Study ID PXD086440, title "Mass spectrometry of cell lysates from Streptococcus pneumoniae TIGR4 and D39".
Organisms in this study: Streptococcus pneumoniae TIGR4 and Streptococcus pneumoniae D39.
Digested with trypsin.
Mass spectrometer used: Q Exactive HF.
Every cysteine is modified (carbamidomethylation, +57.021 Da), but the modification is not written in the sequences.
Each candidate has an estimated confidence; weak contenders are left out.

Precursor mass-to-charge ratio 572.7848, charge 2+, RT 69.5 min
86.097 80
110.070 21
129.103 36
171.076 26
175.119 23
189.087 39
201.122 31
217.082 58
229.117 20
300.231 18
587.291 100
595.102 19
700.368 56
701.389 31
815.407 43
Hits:
1) TDIDLPWER	0.99
Formula: C51H77N13O17
Monoisotopic mass: 1143.5560 Da
Mass error: -0.9 ppm
Explained intensity: 66%
Cleavages seen: 4 of 8
Protein's organism: Streptococcus pneumoniae
Residues whose order the peaks leave open: T1-D2, D4-L5, P6-E8
Interpreted peaks: imm L/I 86.097; y1 175.119; a2 189.087; int(DI-CO) 201.122; b2 217.082; int(DI) 229.117; y4 587.291; y6 815.407